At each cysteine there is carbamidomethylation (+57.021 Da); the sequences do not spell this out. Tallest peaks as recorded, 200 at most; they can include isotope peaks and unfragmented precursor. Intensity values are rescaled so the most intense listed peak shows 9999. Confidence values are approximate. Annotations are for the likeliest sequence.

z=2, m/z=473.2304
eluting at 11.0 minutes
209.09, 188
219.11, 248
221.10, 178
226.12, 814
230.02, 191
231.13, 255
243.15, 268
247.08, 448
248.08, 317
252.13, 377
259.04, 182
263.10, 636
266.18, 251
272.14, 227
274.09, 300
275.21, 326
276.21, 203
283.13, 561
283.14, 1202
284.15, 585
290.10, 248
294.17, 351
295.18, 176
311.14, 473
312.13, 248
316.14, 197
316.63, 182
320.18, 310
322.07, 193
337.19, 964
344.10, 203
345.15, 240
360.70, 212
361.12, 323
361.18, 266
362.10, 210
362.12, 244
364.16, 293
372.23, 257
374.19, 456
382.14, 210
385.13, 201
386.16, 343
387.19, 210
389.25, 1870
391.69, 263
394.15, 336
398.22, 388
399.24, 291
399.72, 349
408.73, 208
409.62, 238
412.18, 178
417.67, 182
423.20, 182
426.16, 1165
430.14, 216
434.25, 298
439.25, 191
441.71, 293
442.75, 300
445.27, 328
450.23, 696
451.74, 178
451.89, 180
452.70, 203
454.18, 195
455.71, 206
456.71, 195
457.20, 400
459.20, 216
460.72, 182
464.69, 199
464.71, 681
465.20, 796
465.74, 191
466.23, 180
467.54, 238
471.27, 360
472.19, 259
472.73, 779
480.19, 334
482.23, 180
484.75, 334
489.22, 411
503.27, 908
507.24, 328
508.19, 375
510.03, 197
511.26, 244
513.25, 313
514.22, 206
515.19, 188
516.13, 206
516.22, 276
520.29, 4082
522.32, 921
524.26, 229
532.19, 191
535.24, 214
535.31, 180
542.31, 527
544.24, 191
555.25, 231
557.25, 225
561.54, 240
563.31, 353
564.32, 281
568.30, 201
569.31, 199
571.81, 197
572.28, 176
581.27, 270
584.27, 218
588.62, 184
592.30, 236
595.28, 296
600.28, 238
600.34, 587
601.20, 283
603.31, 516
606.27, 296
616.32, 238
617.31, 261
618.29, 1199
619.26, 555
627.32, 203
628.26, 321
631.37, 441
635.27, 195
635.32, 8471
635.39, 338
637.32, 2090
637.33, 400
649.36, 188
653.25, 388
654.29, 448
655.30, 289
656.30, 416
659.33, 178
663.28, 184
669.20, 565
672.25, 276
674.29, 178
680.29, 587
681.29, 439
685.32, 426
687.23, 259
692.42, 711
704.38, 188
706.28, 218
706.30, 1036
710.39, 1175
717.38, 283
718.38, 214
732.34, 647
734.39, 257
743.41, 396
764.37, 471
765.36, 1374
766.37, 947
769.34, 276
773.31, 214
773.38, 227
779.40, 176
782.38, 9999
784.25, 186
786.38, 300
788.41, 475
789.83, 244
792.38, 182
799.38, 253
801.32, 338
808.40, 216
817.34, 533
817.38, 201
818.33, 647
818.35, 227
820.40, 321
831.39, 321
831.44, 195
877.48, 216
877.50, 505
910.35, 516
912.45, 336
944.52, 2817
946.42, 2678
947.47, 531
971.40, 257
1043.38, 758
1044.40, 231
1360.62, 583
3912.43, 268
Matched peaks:
* 275.21 = y2 +KK
* 389.25 = y3 +N
* 520.29 = y4 +M
* 635.32 = y5 +D
* 782.38 = y6 +F
* 391.69 = y6 2+
* 311.14 = b2 +YF
* 426.16 = b3 +D
* 372.23 = y3-NH3
* 503.27 = y4-NH3
* 252.13 = y4-NH3 2+
* 617.31 = y5-H2O
* 618.29 = y5-NH3
* 764.37 = y6-H2O
* 765.36 = y6-NH3
* 283.14 = a2
* 464.71 = precursor-NH3 2+
* 247.08 = internal-DM
* 263.10 = internal-FD
* 361.12 = internal-DMN
* 489.22 = internal-DMNK
* 766.37 = y6-NH3 M+1
Sequence: YFDMNKK
Match confidence: 0.99
Formula: C43H64N10O12S; Mass error: +3.9 ppm; Explained intensity: 37%; Precursor neutral mass: 944.446 Da

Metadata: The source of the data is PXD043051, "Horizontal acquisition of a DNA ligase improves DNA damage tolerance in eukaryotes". The sample was sourced from Adineta vaga. Digestion enzyme: trypsin. MS/MS acquired on timsTOF Pro.